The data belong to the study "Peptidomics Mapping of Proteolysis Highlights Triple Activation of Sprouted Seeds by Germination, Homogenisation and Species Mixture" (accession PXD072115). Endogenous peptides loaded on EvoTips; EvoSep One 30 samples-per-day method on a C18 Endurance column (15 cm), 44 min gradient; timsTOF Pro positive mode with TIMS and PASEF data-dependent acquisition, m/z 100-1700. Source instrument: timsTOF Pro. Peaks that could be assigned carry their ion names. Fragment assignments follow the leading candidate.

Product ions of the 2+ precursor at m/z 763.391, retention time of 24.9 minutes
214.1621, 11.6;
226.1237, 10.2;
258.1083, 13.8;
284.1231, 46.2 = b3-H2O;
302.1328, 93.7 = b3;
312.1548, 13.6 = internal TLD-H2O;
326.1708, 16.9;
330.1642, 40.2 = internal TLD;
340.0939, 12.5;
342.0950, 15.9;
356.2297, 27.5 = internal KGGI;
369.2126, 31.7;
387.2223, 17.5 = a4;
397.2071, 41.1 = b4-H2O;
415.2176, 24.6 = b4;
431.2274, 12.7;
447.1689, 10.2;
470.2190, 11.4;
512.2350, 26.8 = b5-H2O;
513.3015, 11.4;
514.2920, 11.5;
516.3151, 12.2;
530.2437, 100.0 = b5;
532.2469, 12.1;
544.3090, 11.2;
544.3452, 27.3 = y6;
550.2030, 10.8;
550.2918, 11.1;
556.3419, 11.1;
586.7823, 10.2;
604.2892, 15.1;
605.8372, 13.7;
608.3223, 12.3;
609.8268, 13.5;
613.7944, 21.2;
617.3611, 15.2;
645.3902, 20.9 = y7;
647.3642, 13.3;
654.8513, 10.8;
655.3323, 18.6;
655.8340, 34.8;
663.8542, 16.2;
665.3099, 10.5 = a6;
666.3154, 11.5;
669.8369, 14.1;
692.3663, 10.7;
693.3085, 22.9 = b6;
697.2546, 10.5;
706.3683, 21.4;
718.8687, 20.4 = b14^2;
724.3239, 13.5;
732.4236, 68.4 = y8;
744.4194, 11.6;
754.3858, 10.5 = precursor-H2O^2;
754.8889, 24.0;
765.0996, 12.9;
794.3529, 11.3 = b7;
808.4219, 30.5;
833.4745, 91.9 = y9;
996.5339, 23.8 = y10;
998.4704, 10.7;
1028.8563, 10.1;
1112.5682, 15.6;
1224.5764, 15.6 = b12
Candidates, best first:
1. AETLDYTSTKGGIVA	99%
Monoisotopic mass: 1524.7672 Da
Backbone bonds with an ion: 9 of 14
Protein: NADPH-dependent aldehyde reductase 1, chloroplastic-like (LOC101505375, A0A1S2YP40)
Taxon: Cicer arietinum
Observed mass: 1524.767 Da
Residues whose order the peaks leave open: A1-T3, K10-G12, I13-V14